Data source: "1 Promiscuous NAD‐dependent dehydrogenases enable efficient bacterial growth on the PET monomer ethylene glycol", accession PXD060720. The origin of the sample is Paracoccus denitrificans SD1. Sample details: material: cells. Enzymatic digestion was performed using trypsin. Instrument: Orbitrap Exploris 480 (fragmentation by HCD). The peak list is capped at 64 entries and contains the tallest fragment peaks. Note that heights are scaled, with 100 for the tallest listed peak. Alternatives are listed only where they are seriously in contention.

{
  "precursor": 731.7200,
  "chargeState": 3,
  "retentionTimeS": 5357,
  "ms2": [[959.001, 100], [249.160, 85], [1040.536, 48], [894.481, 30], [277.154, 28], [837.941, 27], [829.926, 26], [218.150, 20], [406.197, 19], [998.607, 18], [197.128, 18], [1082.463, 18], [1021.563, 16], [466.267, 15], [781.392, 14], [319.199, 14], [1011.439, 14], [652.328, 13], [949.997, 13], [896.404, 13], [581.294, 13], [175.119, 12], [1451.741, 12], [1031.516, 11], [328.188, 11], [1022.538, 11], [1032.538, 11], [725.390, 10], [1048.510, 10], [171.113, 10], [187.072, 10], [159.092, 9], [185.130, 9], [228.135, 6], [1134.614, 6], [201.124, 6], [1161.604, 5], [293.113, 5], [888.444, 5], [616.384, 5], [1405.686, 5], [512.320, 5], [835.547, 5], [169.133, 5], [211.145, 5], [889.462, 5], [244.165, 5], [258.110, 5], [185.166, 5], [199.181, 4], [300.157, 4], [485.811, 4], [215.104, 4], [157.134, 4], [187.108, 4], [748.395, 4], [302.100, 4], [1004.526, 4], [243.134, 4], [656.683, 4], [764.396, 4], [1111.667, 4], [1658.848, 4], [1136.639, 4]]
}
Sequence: IYELLRPLIADDEADFTAK
How sure: 0.99
Modified residues: none | Monoisotopic mass: 2192.1365 Da | Organism: Paracoccus denitrificans
Assigned peaks:
| m/z | ion |
|---|---|
| 218.150 | y2 +AK |
| 319.199 | y3 +T |
| 466.267 | y4 +F |
| 581.294 | y5 +D |
| 652.328 | y6 +A |
| 896.404 | y8 +DE |
| 1082.463 | y10 +AD |
| 1405.686 | y13 +PLI |
| 781.392 | y14++ +R |
| 837.941 | y15++ +L |
| 894.481 | y16++ +L |
| 959.001 | y17++ +E |
| 1040.536 | y18++ +Y |
| 277.154 | b2 +IY |
| 406.197 | b3 +E |
| 998.607 | b8 |
| 201.124 | y2-NH3 |
| 949.997 | y17-H2O++ |
| 249.160 | a2 |
| 157.134 | internal IA-CO |
| 185.130 | internal IA |
| 187.072 | internal AD |
| 211.145 | internal PL |
| 243.134 | internal EL |
| 293.113 | internal YE |
| 300.157 | internal IAD |
| 302.100 | internal ADD |
| 512.320 | internal ELLR |